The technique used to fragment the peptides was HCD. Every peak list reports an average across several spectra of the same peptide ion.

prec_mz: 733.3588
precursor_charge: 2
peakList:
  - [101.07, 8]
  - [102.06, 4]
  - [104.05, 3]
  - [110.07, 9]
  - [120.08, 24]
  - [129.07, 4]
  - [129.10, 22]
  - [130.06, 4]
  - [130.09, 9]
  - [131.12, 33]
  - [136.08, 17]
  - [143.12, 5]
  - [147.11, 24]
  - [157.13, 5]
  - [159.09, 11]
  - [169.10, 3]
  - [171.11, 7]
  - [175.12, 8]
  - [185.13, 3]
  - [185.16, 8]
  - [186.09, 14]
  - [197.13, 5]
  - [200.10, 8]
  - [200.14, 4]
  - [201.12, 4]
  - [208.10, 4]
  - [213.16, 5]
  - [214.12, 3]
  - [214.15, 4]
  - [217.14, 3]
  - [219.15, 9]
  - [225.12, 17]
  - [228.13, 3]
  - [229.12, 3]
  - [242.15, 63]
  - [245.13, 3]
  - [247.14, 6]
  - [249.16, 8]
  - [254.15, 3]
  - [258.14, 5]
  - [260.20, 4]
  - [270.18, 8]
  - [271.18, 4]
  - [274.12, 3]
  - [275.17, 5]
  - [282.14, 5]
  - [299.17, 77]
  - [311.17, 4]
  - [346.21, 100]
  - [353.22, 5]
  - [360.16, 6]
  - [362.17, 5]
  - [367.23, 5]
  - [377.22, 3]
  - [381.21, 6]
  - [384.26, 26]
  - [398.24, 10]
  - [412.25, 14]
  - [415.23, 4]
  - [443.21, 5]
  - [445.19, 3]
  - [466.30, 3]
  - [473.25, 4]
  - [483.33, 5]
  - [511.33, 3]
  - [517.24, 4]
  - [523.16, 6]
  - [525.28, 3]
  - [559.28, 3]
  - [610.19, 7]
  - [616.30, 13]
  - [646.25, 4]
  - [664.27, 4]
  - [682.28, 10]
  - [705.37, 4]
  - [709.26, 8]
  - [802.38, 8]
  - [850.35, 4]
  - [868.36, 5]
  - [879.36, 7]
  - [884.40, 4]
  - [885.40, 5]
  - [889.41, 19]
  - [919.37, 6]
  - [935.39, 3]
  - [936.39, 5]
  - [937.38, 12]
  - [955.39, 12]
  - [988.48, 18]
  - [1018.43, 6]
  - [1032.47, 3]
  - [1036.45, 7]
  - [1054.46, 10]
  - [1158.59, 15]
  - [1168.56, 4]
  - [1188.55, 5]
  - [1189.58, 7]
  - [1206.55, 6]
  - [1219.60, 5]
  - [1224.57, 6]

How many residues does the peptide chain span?
The peptide has 14 residues.

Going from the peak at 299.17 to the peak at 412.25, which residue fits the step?
The gap amounts to 113.08; the matching residue is leucine or isoleucine (L/I) at residue mass 113.08.

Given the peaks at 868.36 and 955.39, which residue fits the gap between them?
gap=87.03; residue=serine (S); residue mass=87.03

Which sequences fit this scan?
LQGIVSWGSGC[Dioxidation]AQK
Estimated probability: 99%
Competing matches: nothing close

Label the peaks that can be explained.
101.07 immonium Q
129.10 y_1-H2O
130.09 y_1-NH3
143.12 int(GI-CO)
147.11 y_1
159.09 immonium W
171.11 int(GI)
185.16 int(IV-CO)
186.09 int(QG)
200.10 int(AQ)
213.16 int(IV)
214.15 a_2
225.12 b_2-NH3
242.15 b_2
258.14 y_2-NH3
270.18 int(GIV)
271.18 a_3
274.12 int(SW)
275.17 y_2
282.14 b_3-NH3
299.17 b_3
346.21 y_3
384.26 a_4
398.24 int(QGIV)
412.25 b_4
483.33 a_5
511.33 b_5
664.27 y_7-H2O
682.28 y_7
850.35 y_8-H2O
868.36 y_8
937.38 y_9-H2O
955.39 y_9
1036.45 y_10-H2O
1054.46 y_10
1206.55 y_12-H2O
1224.57 y_12

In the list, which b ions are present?
b2, b3, b4 and b5.